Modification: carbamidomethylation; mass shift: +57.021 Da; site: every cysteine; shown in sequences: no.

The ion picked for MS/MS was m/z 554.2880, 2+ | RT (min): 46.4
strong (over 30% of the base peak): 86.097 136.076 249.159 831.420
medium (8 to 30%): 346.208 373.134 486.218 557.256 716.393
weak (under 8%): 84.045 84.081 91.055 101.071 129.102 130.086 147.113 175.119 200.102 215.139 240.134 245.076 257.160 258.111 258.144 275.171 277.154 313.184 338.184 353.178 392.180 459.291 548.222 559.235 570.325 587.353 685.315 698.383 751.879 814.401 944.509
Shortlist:
#1 YIDEQLAQK	confident
Mods: none; Chemical formula: C49H78N12O17; Monoisotopic mass: 1106.5608 Da; Precursor mass error: +0.6 ppm; Bonds covered: 8 of 8; Protein: Bifunctional cytochrome P450/NADPH--P450 reductase (BATR1942_01195, A0ABN3Z921); Residues: 595-603; Protein's organism: Bacillus atrophaeus
Ions assigned: 84.045 -> imm(E-H2O), 84.081 -> imm(K-NH3), 86.097 -> imm(L/I), 101.071 -> imm(Q), 129.102 -> y1-H2O, 130.086 -> y1-NH3, 136.076 -> imm(Y), 147.113 -> y1, 200.102 -> int. AQ, 245.076 -> int. DE, 249.159 -> a2, 257.160 -> y2-H2O, 258.144 -> y2-NH3, 275.171 -> y2, 277.154 -> b2, 313.184 -> int. QLA, 346.208 -> y3, 373.134 -> int. DEQ, 392.180 -> b3, 459.291 -> y4, 486.218 -> int. IDEQ, 570.325 -> y5-NH3, 587.353 -> y5, 698.383 -> y6-H2O, 716.393 -> y6, 814.401 -> y7-NH3, 831.420 -> y7, 944.509 -> y8

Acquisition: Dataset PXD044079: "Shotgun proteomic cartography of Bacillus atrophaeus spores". Sample: Bacillus atrophaeus ATCC 9372. Sample details: strain: ATCC 9372; material: spores; extract: SDS-PAGE single band, trypsin digest. Protein cleavage by trypsin. These spectra were measured on Q Exactive HF.